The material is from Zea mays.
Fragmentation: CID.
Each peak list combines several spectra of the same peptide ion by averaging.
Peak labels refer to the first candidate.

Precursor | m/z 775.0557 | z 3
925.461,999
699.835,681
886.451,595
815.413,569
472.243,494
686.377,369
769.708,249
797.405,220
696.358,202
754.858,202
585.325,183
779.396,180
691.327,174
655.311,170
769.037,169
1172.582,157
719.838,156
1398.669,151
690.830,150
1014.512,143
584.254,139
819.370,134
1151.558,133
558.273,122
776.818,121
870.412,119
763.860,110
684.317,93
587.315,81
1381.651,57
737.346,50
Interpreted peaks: y4 at 472.243; y5 +I at 585.325; y6 +T at 686.377; y7 +E at 815.413; y8 +A at 886.451; y9 +Q at 1014.512; y10²⁺ +T at 558.273; y11 +G at 1172.582; y13 +PE at 1398.669; y13²⁺ at 699.835; y14²⁺ +Q at 763.860; b7 at 696.358; b8 +T at 797.405; b9 +Q at 925.461; b11 +PE at 1151.558; b13²⁺ +GT at 655.311; b15²⁺ +QA at 754.858; b16²⁺ +E at 819.370; y13-NH3 at 1381.651; y13-H2O²⁺ at 690.830; y13-NH3²⁺ at 691.327; b8-H2O at 779.396; parent-H2O³⁺ at 769.037; internal-PEGTQA at 584.254
Potential peptides:
#1 GIAKPDNTQPEGTQAETIPEAR (confidence 0.99)
PTMs: none
Chemical formula: C97H159N29O37
Calculated monoisotopic mass: 2322.1452 Da
Explained intensity: 88%
Order taken from the database: G1-N7, P10-E11, P19-R22